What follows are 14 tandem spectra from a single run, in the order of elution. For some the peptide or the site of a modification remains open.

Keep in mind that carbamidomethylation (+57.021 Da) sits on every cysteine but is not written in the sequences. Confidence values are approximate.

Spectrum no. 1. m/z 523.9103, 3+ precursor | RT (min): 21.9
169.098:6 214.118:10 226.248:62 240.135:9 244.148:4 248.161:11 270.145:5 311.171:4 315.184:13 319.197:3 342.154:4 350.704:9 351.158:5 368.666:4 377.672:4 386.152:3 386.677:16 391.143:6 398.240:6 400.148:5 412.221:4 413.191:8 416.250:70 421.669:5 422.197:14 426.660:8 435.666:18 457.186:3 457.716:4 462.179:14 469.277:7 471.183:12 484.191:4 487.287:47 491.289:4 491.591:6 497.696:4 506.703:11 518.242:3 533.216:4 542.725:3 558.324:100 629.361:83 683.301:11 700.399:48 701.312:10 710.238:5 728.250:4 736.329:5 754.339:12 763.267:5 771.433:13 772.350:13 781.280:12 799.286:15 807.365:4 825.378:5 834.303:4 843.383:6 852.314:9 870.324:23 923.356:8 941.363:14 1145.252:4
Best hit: EKT[Phospho]DSSAAAAAAPATK
Confidence in the match: low
Lower-ranked matches: EKTDS[Phospho]SAAAAAAPATK - low
The doubt is over which residue is modified.
Source protein: Photosystem I reaction center subunit II-1, chloroplastic (psaD1, Q9S7H1)
Residues: 46-61
Protein's organism: Arabidopsis thaliana
Measured neutral mass: 1568.709 Da
Marked peaks (best match):
| m/z | ion |
|---|---|
| 248.161 | y2 |
| 319.197 | y3 |
| 416.250 | y4 |
| 487.287 | y5 |
| 244.148 | y5^2+ |
| 558.324 | y6 |
| 629.361 | y7 |
| 315.184 | y7^2+ |
| 700.399 | y8 |
| 350.704 | y8^2+ |
| 771.433 | y9 |
| 728.250 | b6 |
| 799.286 | b7 |
| 400.148 | b7^2+ |
| 870.324 | b8 |
| 435.666 | b8^2+ |
| 941.363 | b9 |
| 471.183 | b9^2+ |
| 506.703 | b10^2+ |
| 398.240 | y4-H2O |
| 469.277 | y5-H2O |
| 240.135 | b2-H2O |
| 710.238 | b6-H2O |
| 701.312 | b7-H3PO4 |
| 781.280 | b7-H2O |
| 351.158 | b7-H3PO4^2+ |
| 391.143 | b7-H2O^2+ |
| 772.350 | b8-H3PO4 |
| 852.314 | b8-H2O |
| 386.677 | b8-H3PO4^2+ |
| 426.660 | b8-H2O^2+ |
| 843.383 | b9-H3PO4 |
| 923.356 | b9-H2O |
| 422.197 | b9-H3PO4^2+ |
| 462.179 | b9-H2O^2+ |
| 457.716 | b10-H3PO4^2+ |
| 497.696 | b10-H2O^2+ |
| 533.216 | b11-H2O^2+ |
| 169.098 | AP internal |
| 214.118 | AAA internal |
| 270.145 | PAT internal |
| 311.171 | AAAP internal |

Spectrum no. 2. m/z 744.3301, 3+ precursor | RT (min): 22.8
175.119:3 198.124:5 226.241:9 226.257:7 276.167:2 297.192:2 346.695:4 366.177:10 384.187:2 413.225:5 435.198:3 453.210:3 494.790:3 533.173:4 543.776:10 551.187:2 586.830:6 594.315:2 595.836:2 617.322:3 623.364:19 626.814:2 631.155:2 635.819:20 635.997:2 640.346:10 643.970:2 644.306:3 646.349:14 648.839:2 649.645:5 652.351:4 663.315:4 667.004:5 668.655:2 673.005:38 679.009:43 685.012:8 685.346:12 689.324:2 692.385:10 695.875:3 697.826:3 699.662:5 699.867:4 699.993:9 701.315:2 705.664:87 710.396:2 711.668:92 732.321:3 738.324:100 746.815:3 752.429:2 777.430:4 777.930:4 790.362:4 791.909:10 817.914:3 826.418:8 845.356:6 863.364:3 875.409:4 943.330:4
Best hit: EGS[Phospho]KS[Phospho]PSKPSPAKS[Phospho]PIHTR
Confidence in the match: high
PTMs: phosphorylation on S3, phosphorylation on S5 and phosphorylation on S14
Monoisotopic mass: 2229.9586 Da
Error: +4.4 ppm
Measured neutral mass: 2229.968 Da
Residues whose order the peaks leave open: G2-K4, P6-S7, P9-S10, P11-K13, P15-I16
Marked peaks:
| m/z | ion |
|---|---|
| 175.119 | y1 |
| 276.167 | y2 |
| 413.225 | y3 |
| 623.364 | y5 |
| 790.362 | y6 |
| 543.776 | y9^2+ |
| 635.819 | y11^2+ |
| 699.867 | y12^2+ |
| 791.909 | y14^2+ |
| 875.409 | y15^2+ |
| 701.315 | y18^3+ |
| 692.385 | y6-H3PO4 |
| 346.695 | y6-H3PO4^2+ |
| 494.790 | y9-H3PO4^2+ |
| 586.830 | y11-H3PO4^2+ |
| 626.814 | y11-H2O^2+ |
| 826.418 | y15-H3PO4^2+ |
| 384.187 | b4-H3PO4 |
| 551.187 | b5-H3PO4 |
| 631.155 | b5-H2O |
| 863.364 | b8-H3PO4 |
| 943.330 | b8-H2O |
| 711.668 | parent-H3PO4^3+ |
| 738.324 | parent-H2O^3+ |
| 297.192 | PAK internal |

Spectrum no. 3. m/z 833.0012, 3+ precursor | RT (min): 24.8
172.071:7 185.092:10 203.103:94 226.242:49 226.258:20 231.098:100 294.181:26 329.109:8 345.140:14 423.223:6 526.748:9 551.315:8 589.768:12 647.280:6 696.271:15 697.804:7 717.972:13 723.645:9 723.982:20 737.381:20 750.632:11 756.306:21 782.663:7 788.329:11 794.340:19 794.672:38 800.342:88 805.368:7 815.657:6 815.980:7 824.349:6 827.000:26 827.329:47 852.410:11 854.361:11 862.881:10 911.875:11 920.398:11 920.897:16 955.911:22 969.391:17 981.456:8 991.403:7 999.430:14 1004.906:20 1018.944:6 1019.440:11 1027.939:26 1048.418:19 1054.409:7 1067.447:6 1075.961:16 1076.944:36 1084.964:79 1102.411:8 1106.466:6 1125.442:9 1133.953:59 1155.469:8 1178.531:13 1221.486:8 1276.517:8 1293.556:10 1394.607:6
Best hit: TENGSADDSKTN[Deamidated]GS[Phospho]AEDGEKEFK
Confidence in the match: high
PTMs: deamidation on N12 and phosphorylation on S14
Monoisotopic mass: 2495.9813 Da
Error: +0.2 ppm
Measured neutral mass: 2495.982 Da
Residues whose order the peaks leave open: T1-E2, S9-T11, G13-S14, G18-E19, F22-K23
Marked peaks:
| m/z | ion |
|---|---|
| 294.181 | y2 |
| 423.223 | y3 |
| 551.315 | y4 |
| 737.381 | y6 |
| 852.410 | y7 |
| 981.456 | y8 |
| 526.748 | y9^2+ |
| 1276.517 | y11 |
| 696.271 | y12^2+ |
| 854.361 | y15^2+ |
| 911.875 | y16^2+ |
| 969.391 | y17^2+ |
| 1004.906 | y18^2+ |
| 1048.418 | y19^2+ |
| 1076.944 | y20^2+ |
| 1133.953 | y21^2+ |
| 756.306 | y21^3+ |
| 231.098 | b2 |
| 345.140 | b3 |
| 1106.466 | b11 |
| 1221.486 | b12 |
| 1102.411 | b21^2+ |
| 1178.531 | y11-H3PO4 |
| 589.768 | y11-H3PO4^2+ |
| 1293.556 | y12-H3PO4 |
| 647.280 | y12-H3PO4^2+ |
| 1394.607 | y13-H3PO4 |
| 697.804 | y13-H3PO4^2+ |
| 805.368 | y15-H3PO4^2+ |
| 862.881 | y16-H3PO4^2+ |
| 920.398 | y17-H3PO4^2+ |
| 955.911 | y18-H3PO4^2+ |
| 999.430 | y19-H3PO4^2+ |
| 1027.939 | y20-H3PO4^2+ |
| 1084.964 | y21-H3PO4^2+ |
| 1125.442 | y21-NH3^2+ |
| 203.103 | a2 |
| 800.342 | parent-H3PO4^3+ |
| 827.000 | parent-H2O^3+ |
| 827.329 | parent-NH3^3+ |
| 172.071 | NG internal |
| 920.897 | y17-H3PO4^2+ M+1 |

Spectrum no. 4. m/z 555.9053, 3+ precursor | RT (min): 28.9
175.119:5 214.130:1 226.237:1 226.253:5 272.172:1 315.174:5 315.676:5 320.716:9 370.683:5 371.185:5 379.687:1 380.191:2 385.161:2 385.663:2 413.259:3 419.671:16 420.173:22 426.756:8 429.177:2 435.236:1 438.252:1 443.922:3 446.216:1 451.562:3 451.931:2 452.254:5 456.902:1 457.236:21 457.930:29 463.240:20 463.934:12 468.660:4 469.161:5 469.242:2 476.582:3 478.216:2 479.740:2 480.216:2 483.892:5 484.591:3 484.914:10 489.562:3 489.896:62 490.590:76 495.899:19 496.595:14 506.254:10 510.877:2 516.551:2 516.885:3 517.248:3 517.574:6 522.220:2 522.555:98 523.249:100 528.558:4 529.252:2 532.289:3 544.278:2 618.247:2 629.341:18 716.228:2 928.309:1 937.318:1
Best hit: S[Phospho]RS[Phospho]RS[Phospho]PDLVRPR
Confidence in the match: low
Measured neutral mass: 1664.694 Da
Marked peaks:
| m/z | ion |
|---|---|
| 175.119 | y1 |
| 272.172 | y2 |
| 320.716 | y5^2+ |
| 426.756 | y7^2+ |
| 716.228 | b5-H3PO4 |
| 928.309 | b7-H3PO4 |
| 523.249 | parent-H3PO4^3+ |

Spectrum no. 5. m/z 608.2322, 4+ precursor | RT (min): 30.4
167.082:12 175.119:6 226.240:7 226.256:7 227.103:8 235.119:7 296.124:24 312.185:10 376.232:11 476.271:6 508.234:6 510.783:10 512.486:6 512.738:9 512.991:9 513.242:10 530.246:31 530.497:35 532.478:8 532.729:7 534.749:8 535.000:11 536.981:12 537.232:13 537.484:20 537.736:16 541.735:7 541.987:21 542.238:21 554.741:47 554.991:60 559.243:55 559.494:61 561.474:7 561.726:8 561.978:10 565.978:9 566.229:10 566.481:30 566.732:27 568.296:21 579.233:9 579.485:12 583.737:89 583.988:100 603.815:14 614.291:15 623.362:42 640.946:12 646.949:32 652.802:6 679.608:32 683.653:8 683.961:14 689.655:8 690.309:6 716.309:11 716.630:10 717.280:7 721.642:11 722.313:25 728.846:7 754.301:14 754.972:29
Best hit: S[Phospho]PEPHDS[Phospho]SEADS[Phospho]AEKPTHIR
Confidence in the match: low
Lower-ranked matches: S[Phospho]PEPHDSS[Phospho]EADS[Phospho]AEKPTHIR - very low
The doubt is over which residue is modified.
Measured neutral mass: 2428.900 Da
Marked peaks (best match):
| m/z | ion |
|---|---|
| 175.119 | y1 |
| 623.362 | y5 |
| 312.185 | y5^2+ |
| 376.232 | y6^2+ |
| 476.271 | y8^2+ |
| 652.802 | y11^2+ |
| 679.608 | y17^3+ |
| 754.972 | y19^3+ |
| 566.481 | y19^4+ |
| 510.783 | y9-H3PO4^2+ |
| 568.296 | y10-H3PO4^2+ |
| 603.815 | y11-H3PO4^2+ |
| 167.082 | b2-H3PO4 |
| 296.124 | b3-H3PO4 |
| 583.737 | parent-H3PO4^4+ |
| 566.732 | y19^4+ M+1 |
| 583.988 | parent-H3PO4^4+ M+1 |

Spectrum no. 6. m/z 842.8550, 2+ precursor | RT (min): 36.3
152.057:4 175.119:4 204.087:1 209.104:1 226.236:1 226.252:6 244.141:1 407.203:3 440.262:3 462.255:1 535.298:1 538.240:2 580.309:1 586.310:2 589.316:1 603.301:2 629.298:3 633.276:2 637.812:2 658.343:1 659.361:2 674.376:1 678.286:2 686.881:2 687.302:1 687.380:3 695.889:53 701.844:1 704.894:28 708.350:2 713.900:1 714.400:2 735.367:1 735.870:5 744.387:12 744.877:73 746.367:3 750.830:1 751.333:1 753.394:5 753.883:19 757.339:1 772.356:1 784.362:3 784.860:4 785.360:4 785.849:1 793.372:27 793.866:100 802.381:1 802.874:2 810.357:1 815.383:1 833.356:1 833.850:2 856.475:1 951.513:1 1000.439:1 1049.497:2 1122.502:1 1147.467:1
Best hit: TLS[Phospho]RPHS[Phospho]IKYS[Phospho]R
Confidence in the match: moderate
Lower-ranked matches: T[Phospho]LSRPHS[Phospho]IKYS[Phospho]R - very low
The doubt is over which residue is modified.
Measured neutral mass: 1683.695 Da
Marked peaks (best match):
| m/z | ion |
|---|---|
| 175.119 | y1 |
| 633.276 | y4 |
| 746.367 | y5 |
| 1147.467 | y8 |
| 538.240 | b4 |
| 772.356 | b6 |
| 244.141 | y2-H3PO4 |
| 407.203 | y3-H3PO4 |
| 535.298 | y4-H3PO4 |
| 815.383 | y6-H3PO4 |
| 1049.497 | y8-H3PO4 |
| 603.301 | y9-H3PO4^2+ |
| 440.262 | b4-H3PO4 |
| 674.376 | b6-H3PO4 |
| 793.866 | parent-H3PO4^2+ |
| 833.850 | parent-H2O^2+ |

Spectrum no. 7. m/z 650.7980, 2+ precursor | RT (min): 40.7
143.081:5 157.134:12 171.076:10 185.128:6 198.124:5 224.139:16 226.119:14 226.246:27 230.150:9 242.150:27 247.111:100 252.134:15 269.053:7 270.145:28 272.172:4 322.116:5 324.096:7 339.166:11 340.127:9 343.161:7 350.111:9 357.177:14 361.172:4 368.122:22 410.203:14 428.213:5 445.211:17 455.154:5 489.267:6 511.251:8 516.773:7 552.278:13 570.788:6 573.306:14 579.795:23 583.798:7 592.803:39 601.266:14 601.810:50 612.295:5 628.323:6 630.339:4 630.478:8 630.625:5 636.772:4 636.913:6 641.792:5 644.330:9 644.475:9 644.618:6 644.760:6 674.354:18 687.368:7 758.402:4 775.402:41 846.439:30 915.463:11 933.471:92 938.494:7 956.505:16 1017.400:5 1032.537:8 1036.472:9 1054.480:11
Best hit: S[Phospho]TVSATTKPTPM
Confidence in the match: high
Lower-ranked matches: ST[Phospho]VSATTKPTPM - very low
The doubt is over which residue is modified.
PTMs: phosphorylation on S1
Monoisotopic mass: 1299.5782 Da
Error: +2.5 ppm
Measured neutral mass: 1299.581 Da
Peptide ends: one end was not made by the enzyme
Residues whose order the peaks leave open: S1-T2, P9-T10, P11-M12
Marked peaks (best match):
| m/z | ion |
|---|---|
| 247.111 | y2 |
| 445.211 | y4 |
| 573.306 | y5 |
| 674.354 | y6 |
| 775.402 | y7 |
| 846.439 | y8 |
| 933.471 | y9 |
| 1032.537 | y10 |
| 516.773 | y10^2+ |
| 269.053 | b2 |
| 368.122 | b3 |
| 455.154 | b4 |
| 1054.480 | b10 |
| 915.463 | y9-H2O |
| 171.076 | b2-H3PO4 |
| 270.145 | b3-H3PO4 |
| 350.111 | b3-H2O |
| 357.177 | b4-H3PO4 |
| 428.213 | b5-H3PO4 |
| 758.402 | b8-H3PO4 |
| 956.505 | b10-H3PO4 |
| 1036.472 | b10-H2O |
| 340.127 | a3 |
| 601.810 | parent-H3PO4^2+ |
| 641.792 | parent-H2O^2+ |
| 230.150 | TK internal |
| 361.172 | SATT internal |

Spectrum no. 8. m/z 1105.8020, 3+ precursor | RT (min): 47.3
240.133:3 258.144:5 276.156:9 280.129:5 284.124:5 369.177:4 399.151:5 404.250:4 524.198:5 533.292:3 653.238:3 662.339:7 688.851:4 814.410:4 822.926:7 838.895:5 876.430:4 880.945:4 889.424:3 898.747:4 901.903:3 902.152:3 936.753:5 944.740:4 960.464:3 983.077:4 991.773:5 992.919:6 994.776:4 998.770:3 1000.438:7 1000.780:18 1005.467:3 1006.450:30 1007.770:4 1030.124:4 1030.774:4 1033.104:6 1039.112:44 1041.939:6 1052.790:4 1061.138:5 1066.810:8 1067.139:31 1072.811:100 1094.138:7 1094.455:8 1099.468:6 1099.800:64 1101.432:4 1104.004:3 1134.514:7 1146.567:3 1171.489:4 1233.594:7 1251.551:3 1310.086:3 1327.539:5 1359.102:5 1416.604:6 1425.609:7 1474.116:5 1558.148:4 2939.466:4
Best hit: EAPAN[Deamidated]DTDNT[Phospho]SETEDQKELEKQNEEIEK
Confidence in the match: moderate
Measured neutral mass: 3314.384 Da
Marked peaks:
| m/z | ion |
|---|---|
| 276.156 | y2 |
| 889.424 | y7 |
| 1146.567 | y9 |
| 822.926 | y13^2+ |
| 1416.604 | y23^2+ |
| 1474.116 | y24^2+ |
| 1558.148 | y26^2+ |
| 1039.112 | y26^3+ |
| 369.177 | b4 |
| 258.144 | y2-H2O |
| 814.410 | y13-NH3^2+ |
| 280.129 | b3-H2O |
| 1099.800 | parent-H2O^3+ |
| 240.133 | APA internal |
| 284.124 | PAN[Deamidated] internal |
| 399.151 | PAN[Deamidated]D internal |

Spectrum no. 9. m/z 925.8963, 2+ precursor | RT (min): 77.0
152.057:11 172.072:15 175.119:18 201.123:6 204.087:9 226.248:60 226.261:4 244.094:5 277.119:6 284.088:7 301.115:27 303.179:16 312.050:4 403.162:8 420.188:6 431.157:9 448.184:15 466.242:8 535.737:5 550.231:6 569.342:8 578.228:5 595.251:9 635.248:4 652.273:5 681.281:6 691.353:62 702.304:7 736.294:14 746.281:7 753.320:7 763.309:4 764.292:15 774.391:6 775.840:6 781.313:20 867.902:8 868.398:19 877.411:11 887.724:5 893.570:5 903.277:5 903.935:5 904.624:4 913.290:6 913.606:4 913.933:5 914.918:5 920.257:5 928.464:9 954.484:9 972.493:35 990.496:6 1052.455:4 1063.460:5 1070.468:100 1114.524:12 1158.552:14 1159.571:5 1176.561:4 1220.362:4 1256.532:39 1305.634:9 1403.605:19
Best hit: GNEFFGEPTT[Phospho]PQYGAR
Confidence in the match: very high
PTMs: phosphorylation on T10
Monoisotopic mass: 1849.7672 Da
Error: +5.8 ppm
Measured neutral mass: 1849.778 Da
Residues whose order the peaks leave open: G1-N2, P8-T10, P11-Q12, G14-A15
Marked peaks:
| m/z | ion |
|---|---|
| 175.119 | y1 |
| 303.179 | y3 |
| 466.242 | y4 |
| 691.353 | y6 |
| 1070.468 | y9 |
| 535.737 | y9^2+ |
| 1256.532 | y11 |
| 1403.605 | y12 |
| 702.304 | y12^2+ |
| 775.840 | y13^2+ |
| 172.072 | b2 |
| 301.115 | b3 |
| 448.184 | b4 |
| 595.251 | b5 |
| 652.273 | b6 |
| 781.313 | b7 |
| 774.391 | y7-H3PO4 |
| 972.493 | y9-H3PO4 |
| 1052.455 | y9-H2O |
| 1158.552 | y11-H3PO4 |
| 1305.634 | y12-H3PO4 |
| 284.088 | b3-NH3 |
| 431.157 | b4-NH3 |
| 578.228 | b5-NH3 |
| 635.248 | b6-NH3 |
| 763.309 | b7-H2O |
| 764.292 | b7-NH3 |
| 420.188 | a4 |
| 753.320 | a7 |
| 244.094 | NE internal |
| 277.119 | EF internal |

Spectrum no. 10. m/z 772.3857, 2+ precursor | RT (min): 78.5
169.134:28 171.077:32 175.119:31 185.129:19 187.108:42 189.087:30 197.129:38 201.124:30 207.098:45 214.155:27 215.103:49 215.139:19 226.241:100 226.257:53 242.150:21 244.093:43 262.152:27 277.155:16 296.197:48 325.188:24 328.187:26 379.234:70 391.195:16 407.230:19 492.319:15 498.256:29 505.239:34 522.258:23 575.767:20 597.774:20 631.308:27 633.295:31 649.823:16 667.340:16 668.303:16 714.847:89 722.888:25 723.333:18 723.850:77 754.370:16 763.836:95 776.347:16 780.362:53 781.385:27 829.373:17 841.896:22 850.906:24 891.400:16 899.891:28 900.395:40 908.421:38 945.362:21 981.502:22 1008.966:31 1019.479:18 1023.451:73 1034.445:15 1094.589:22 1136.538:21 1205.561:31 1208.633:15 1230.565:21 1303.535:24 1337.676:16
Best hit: LSLPVQNNN[Deamidated]INEST
Confidence in the match: very low
Lower-ranked matches: LSLPVQNN[Deamidated]NINEST - very low; LSLPVQN[Deamidated]NNINEST - very low
The doubt is over which residue is modified.
Measured neutral mass: 1542.757 Da
Marked peaks (best match):
| m/z | ion |
|---|---|
| 207.098 | y2 |
| 1034.445 | y9 |
| 1230.565 | y11 |
| 201.124 | b2 |
| 981.502 | b9 |
| 1094.589 | b10 |
| 1208.633 | b11 |
| 1337.676 | b12 |
| 189.087 | y2-H2O |
| 296.197 | b3-H2O |
| 492.319 | b5-H2O |

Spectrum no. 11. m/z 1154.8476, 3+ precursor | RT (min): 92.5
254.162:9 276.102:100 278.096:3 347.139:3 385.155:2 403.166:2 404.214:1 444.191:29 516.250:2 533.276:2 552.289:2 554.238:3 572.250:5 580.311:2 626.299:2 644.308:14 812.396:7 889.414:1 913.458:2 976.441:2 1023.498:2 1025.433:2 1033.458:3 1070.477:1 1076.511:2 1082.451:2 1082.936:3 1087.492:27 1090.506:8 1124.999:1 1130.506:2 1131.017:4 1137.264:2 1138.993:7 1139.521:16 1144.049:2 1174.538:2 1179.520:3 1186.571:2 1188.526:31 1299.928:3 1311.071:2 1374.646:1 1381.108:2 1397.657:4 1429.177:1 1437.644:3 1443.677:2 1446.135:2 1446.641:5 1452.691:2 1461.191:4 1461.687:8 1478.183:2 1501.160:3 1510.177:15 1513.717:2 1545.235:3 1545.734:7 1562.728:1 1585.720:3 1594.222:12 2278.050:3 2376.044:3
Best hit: RPPGGSPTYSTGSQS[Phospho]AHWDNIVPM[Oxidation]GTLQPAPC
Confidence in the match: very low
Lower-ranked matches: RPPGGSPTYS[Phospho]TGSQSAHWDNIVPM[Oxidation]GTLQPAPC - very low; RPPGGSPTYSTGS[Phospho]QSAHWDNIVPM[Oxidation]GTLQPAPC - very low; RPPGGSPTYST[Phospho]GSQSAHWDNIVPM[Oxidation]GTLQPAPC - very low
The doubt is over which residue is modified.
Measured neutral mass: 3461.521 Da
Marked peaks (best match):
| m/z | ion |
|---|---|
| 276.102 | y2 |
| 347.139 | y3 |
| 444.191 | y4 |
| 572.250 | y5 |
| 1087.492 | y10 |
| 1186.571 | y11 |
| 254.162 | b2 |
| 552.289 | b6 |
| 913.458 | b9 |
| 1025.433 | b19^2+ |
| 1082.451 | b20^2+ |
| 1138.993 | b21^2+ |
| 2376.044 | b22 |
| 1188.526 | b22^2+ |
| 1446.135 | b27^2+ |
| 1510.177 | b28^2+ |
| 1594.222 | b30^2+ |
| 1023.498 | y10-CH4SO |
| 1513.717 | b16-H3PO4 |
| 976.441 | b19-H3PO4^2+ |
| 1033.458 | b20-H3PO4^2+ |
| 2278.050 | b22-H3PO4 |
| 1179.520 | b22-H2O^2+ |
| 1437.644 | b27-NH3^2+ |
| 1461.191 | b28-H3PO4^2+ |
| 1501.160 | b28-H2O^2+ |
| 1545.235 | b30-H3PO4^2+ |
| 1585.720 | b30-NH3^2+ |
| 403.166 | PM[Oxidation]GT internal |
| 516.250 | PM[Oxidation]GTL internal |
| 644.308 | PM[Oxidation]GTLQ internal |
| 1446.641 | b27^2+ M+1 |
| 1461.687 | b28-H3PO4^2+ M+1 |
| 1545.734 | b30-H3PO4^2+ M+1 |

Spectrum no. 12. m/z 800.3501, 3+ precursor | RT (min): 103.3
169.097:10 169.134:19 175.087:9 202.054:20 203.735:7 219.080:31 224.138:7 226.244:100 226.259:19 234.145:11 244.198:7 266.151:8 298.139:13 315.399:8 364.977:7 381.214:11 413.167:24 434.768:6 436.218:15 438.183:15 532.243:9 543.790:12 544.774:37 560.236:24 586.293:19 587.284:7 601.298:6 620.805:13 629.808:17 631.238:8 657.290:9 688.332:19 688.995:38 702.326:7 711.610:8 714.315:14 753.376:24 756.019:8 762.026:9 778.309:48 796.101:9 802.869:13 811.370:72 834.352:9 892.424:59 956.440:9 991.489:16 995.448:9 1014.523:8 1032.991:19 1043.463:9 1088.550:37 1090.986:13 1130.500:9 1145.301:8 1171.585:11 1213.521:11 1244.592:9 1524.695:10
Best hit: AM[Oxidation]PAEDFPPAST[Phospho]PVGFSGYFSK
Confidence in the match: high
Lower-ranked matches: AM[Oxidation]PAEDFPPAS[Phospho]TPVGFSGYFSK - very low
The doubt is over which residue is modified.
PTMs: oxidation on M2 and phosphorylation on T12
Monoisotopic mass: 2398.0229 Da
Error: +2.3 ppm
Measured neutral mass: 2398.028 Da
Peptide ends: one end was not made by the enzyme
Residues whose order the peaks leave open: A1-M2, P3-D6, S11-T12, G15-F16, G18-Y19, S21-K22
Marked peaks (best match):
| m/z | ion |
|---|---|
| 234.145 | y2 |
| 381.214 | y3 |
| 601.298 | y5 |
| 688.332 | y6 |
| 892.424 | y8 |
| 991.489 | y9 |
| 1088.550 | y10 |
| 544.774 | y10^2+ |
| 714.315 | y13^2+ |
| 1524.695 | y14 |
| 811.370 | y15^2+ |
| 1090.986 | y20^2+ |
| 219.080 | b2 |
| 631.238 | b6 |
| 778.309 | b7 |
| 1043.463 | b10 |
| 1171.585 | y11-H3PO4 |
| 586.293 | y11-H3PO4^2+ |
| 629.808 | y12-H3PO4^2+ |
| 1213.521 | b12-H3PO4 |
| 169.097 | PA internal |
| 266.151 | PPA internal |
| 298.139 | PAE internal |
| 413.167 | PAED internal |
| 560.236 | PAEDF internal |
| 657.290 | PAEDFP internal |

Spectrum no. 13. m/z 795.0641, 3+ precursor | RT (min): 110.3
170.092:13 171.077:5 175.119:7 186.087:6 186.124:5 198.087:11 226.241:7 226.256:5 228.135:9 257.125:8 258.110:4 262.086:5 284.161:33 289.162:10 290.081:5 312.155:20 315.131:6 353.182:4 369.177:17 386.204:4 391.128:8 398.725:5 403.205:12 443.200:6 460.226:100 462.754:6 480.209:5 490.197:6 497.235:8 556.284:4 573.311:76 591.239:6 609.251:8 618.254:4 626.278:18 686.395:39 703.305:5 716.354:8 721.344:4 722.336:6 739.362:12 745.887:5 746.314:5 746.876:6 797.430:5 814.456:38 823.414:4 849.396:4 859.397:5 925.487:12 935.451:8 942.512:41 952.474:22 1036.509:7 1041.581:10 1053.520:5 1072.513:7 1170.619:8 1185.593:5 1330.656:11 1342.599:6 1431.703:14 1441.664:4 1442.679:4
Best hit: DT[Dehydrated]LGQEINVTCEVQQLLGNNR
Confidence in the match: low
Lower-ranked matches: D[Dehydrated]TLGQEINVTCEVQQLLGNNR - very low
The doubt is over which residue is modified.
Source protein: ATP synthase subunit beta, chloroplastic (atpB, P19366)
Residues: 53-73
Protein's organism: Arabidopsis thaliana
Measured neutral mass: 2382.170 Da
Marked peaks (best match):
| m/z | ion |
|---|---|
| 175.119 | y1 |
| 289.162 | y2 |
| 403.205 | y3 |
| 460.226 | y4 |
| 573.311 | y5 |
| 686.395 | y6 |
| 814.456 | y7 |
| 942.512 | y8 |
| 1041.581 | y9 |
| 1170.619 | y10 |
| 1330.656 | y11 |
| 1431.703 | y12 |
| 716.354 | y12^2+ |
| 1036.509 | y18^2+ |
| 312.155 | b3 |
| 369.177 | b4 |
| 497.235 | b5 |
| 626.278 | b6 |
| 739.362 | b7 |
| 952.474 | b9 |
| 1053.520 | b10 |
| 1342.599 | b12 |
| 1441.664 | b13 |
| 443.200 | y4-NH3 |
| 556.284 | y5-NH3 |
| 797.430 | y7-NH3 |
| 925.487 | y8-NH3 |
| 480.209 | b5-NH3 |
| 609.251 | b6-NH3 |
| 722.336 | b7-NH3 |
| 935.451 | b9-NH3 |
| 171.077 | a2 |
| 284.161 | a3 |
| 186.087 | GQ internal |
| 228.135 | IN internal |
| 257.125 | QQ internal |
| 258.110 | QE internal |
| 262.086 | TC internal |
| 290.081 | CE internal |
| 315.131 | GQE internal |
| 391.128 | TCE internal |
| 490.197 | VTCE internal |
| 1442.679 | b13 M+1 |

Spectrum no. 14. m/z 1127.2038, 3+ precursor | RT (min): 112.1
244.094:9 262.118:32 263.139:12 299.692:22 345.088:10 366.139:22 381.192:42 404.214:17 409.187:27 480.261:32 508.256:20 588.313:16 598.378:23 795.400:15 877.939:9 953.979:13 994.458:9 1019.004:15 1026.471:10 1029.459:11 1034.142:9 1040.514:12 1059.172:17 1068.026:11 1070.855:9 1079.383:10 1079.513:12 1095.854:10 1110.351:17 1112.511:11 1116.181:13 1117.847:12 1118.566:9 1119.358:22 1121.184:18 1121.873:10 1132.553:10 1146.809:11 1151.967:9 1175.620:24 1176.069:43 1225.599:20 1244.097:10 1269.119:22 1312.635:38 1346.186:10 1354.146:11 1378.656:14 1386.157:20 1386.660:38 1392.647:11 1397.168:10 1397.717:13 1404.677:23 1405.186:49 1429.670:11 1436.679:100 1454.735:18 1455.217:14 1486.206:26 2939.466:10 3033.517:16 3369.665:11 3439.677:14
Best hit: GFGFVTM[Oxidation]SSVSEVEAAAQQFN[Deamidated]GYELDGRPLR
Confidence in the match: high
PTMs: oxidation on M7 and deamidation on N21
Monoisotopic mass: 3378.5827 Da
Error: +2.0 ppm
Measured neutral mass: 3378.590 Da
Residues whose order the peaks leave open: G1-F2, V13-E14, A15-N21, G22-D26, G27-R31
Marked peaks:
| m/z | ion |
|---|---|
| 598.378 | y5 |
| 299.692 | y5^2+ |
| 1175.620 | y10 |
| 588.313 | y10^2+ |
| 953.979 | y17^2+ |
| 1068.026 | y19^2+ |
| 1132.553 | y20^2+ |
| 1176.069 | y21^2+ |
| 1225.599 | y22^2+ |
| 1269.119 | y23^2+ |
| 1312.635 | y24^2+ |
| 1386.157 | y25^2+ |
| 1436.679 | y26^2+ |
| 1486.206 | y27^2+ |
| 1059.172 | y29^3+ |
| 262.118 | b3 |
| 409.187 | b4 |
| 508.256 | b5 |
| 1354.146 | y25-CH4SO^2+ |
| 1404.677 | y26-CH4SO^2+ |
| 381.192 | a4 |
| 480.261 | a5 |
| 1386.660 | y25^2+ M+1 |
| 1405.186 | y26-CH4SO^2+ M+1 |

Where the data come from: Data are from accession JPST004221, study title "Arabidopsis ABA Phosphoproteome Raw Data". organism=Arabidopsis thaliana. Cleavage enzyme: trypsin. Spectra from Q Exactive, fragmentation method HCD.